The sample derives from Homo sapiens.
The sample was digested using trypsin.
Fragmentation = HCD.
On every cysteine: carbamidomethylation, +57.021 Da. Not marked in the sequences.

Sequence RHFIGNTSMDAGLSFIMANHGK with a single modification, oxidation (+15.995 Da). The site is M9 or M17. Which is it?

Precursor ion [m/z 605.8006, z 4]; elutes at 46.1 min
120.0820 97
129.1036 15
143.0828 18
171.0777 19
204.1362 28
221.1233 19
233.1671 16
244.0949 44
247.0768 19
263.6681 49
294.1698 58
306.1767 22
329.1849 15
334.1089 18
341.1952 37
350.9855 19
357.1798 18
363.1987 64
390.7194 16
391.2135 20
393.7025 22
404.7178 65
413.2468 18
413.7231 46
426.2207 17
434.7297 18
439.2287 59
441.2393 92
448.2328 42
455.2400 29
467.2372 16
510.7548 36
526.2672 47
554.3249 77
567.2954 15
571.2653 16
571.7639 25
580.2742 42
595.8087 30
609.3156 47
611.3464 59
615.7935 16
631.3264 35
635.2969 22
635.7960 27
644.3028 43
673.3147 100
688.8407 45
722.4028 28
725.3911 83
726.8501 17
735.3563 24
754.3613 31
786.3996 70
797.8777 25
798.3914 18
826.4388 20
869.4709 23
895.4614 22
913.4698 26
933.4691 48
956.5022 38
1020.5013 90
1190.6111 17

Site = M17; peptide = RHFIGNTSMDAGLSFIM[Oxidation]ANHGK. The ion evidence from y6 at 673.3147, y7 at 786.3996 and y9 at 1020.5013 matches a modified M17 and not a modification on M9.

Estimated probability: 99%
Labelled peaks: 204.1362 y2 +GK, 341.1952 y3 +H, 455.2400 y4 +N, 673.3147 y6 +M[Oxidation]A, 786.3996 y7 +I, 393.7025 y7^2+, 933.4691 y8 +F, 467.2372 y8^2+, 1020.5013 y9 +S, 510.7548 y9^2+, 567.2954 y10^2+ +L, 1190.6111 y11 +G, 595.8087 y11^2+, 631.3264 y12^2+ +A, 688.8407 y13^2+ +D, 754.3613 y14^2+ +M, 797.8777 y15^2+ +S, 294.1698 b2 +RH, 441.2393 b3 +F, 221.1233 b3^2+, 554.3249 b4 +I, 611.3464 b5 +G, 306.1767 b5^2+, 725.3911 b6 +N, 363.1987 b6^2+, 826.4388 b7 +T, 413.7231 b7^2+, 913.4698 b8 +S, 580.2742 b10^2+ +MD, 615.7935 b11^2+ +A, 644.3028 b12^2+ +G, 129.1036 y1-18, 609.3156 y6-64, 722.4028 y7-64, 869.4709 y8-64, 956.5022 y9-64, 404.7178 b7-18^2+, 895.4614 b8-18, 448.2328 b8-18^2+, 571.2653 b10-18^2+, 571.7639 b10-17^2+, 635.2969 b12-18^2+, 635.7960 b12-17^2+, 735.3563 b14-18^2+, 413.2468 a3, 244.0949 int(DAG), 247.0768 int(MD), 329.1849 int(AGLS), 334.1089 int(SMD), 357.1798 int(DAGL), 120.0820 imm(F)